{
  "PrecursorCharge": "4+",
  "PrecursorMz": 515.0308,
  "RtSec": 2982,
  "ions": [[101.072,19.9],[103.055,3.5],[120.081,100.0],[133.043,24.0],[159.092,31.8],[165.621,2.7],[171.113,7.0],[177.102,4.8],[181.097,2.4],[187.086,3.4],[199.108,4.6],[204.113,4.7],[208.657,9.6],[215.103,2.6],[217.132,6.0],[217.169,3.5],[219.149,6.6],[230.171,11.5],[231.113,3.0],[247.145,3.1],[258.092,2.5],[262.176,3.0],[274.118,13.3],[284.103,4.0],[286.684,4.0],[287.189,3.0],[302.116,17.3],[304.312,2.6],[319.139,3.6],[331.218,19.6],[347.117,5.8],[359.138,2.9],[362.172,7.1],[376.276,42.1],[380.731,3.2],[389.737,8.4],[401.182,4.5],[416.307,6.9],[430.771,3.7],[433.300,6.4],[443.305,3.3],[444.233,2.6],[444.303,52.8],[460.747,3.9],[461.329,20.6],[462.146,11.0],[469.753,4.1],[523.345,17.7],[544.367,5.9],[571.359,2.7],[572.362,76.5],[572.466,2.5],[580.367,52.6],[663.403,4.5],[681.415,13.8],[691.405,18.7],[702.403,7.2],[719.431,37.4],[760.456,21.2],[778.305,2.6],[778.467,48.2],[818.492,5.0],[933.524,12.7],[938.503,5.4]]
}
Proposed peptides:
  [TMT6plex]-TIQFVDWC[Carbamidomethyl]PTGFK[TMT6plex] - 0.99
Modifications: a TMT 6/10/11-plex tag on the N-terminus, carbamidomethylation on C8 and a TMT 6/10/11-plex tag on K13 | Molecular formula: C91[13C]8H147N19[15N]2O24S | Theoretical neutral mass: 2056.0858 Da | Error: +4.0 ppm | Share of listed intensity explained: 86% | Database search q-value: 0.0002 | Measured neutral mass: 2056.094 Da | Order taken from the database: none
Ion assignments:
101.072: Imm-Q
120.081: Imm-F
133.043: Imm-C(cam)
159.092: Imm-W
171.113: internal PT-CO
181.097: internal PT-H2O
199.108: internal PT
215.103: internal VD
219.149: internal FV-CO
230.171: whole tag
247.145: internal FV
258.092: internal C[Carbamidomethyl]P
262.176: y2++
274.118: internal DW-CO
302.116: internal DW
331.218: b1+
347.117: internal WC[Carbamidomethyl]
359.138: internal C[Carbamidomethyl]PT
362.172: internal FVD
376.276: y1+
380.731: y5-H2O++
389.737: y5++
401.182: internal VDW
416.307: a2+
444.303: b2+
460.747: y6-H2O++
462.146: internal DWC[Carbamidomethyl]
469.753: y6++
523.345: y2+
544.367: a3+
572.362: b3+
580.367: y3+
663.403: y4-H2O+
681.415: y4+
702.403: b4-NH3+
719.431: b4+
760.456: y5-H2O+
778.467: y5+
818.492: b5+
933.524: b6+
938.503: y6+

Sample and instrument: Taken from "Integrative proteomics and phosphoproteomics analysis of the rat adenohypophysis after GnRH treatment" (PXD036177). The sample derives from Rattus norvegicus. The peptides come from proteins digested with trypsin. Note that the data were acquired on Q Exactive HF with HCD fragmentation.